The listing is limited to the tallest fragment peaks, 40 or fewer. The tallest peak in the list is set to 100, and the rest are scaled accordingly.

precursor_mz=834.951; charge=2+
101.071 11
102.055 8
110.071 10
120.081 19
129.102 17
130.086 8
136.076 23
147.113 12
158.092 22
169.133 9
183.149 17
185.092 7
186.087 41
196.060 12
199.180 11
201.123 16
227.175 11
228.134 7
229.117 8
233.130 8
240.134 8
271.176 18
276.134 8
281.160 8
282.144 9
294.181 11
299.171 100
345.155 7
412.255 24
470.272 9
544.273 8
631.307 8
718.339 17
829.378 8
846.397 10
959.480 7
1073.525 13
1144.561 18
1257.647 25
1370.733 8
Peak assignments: 299.171 = b3, 186.087 = b2, 1257.647 = y11, 412.255 = b4, 136.076 = Y immonium, 158.092 = a2, 120.081 = F immonium, 1144.561 = y10, 271.176 = a3, 129.102 = y1-H2O, 718.339 = y6, 1073.525 = y9, 147.113 = y1, 227.175 = internal-LI, 199.180 = internal-LI-CO, 294.181 = y2, 101.071 = Q immonium, 846.397 = y7, 282.144 = b3-NH3, 1370.733 = y12, 544.273 = y4, 829.378 = y7-NH3, 631.307 = y5, 130.086 = y1-NH3, 281.160 = b3-H2O, 959.480 = y8, 228.134 = internal-NI
Putative IDs:
1. NALILANIQSSSYFK - near certain
PTMs: none
Molecular formula: C76H121N19O23
Calculated mass: 1667.8883 Da
Explained intensity: 79%
Neutral mass: 1667.887 Da
Peptide ends: one end was not made by the enzyme

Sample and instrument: Sampled organism(s): Drosophila melanogaster. Digestion enzyme: trypsin. Spectra from Q Exactive, fragmentation method HCD.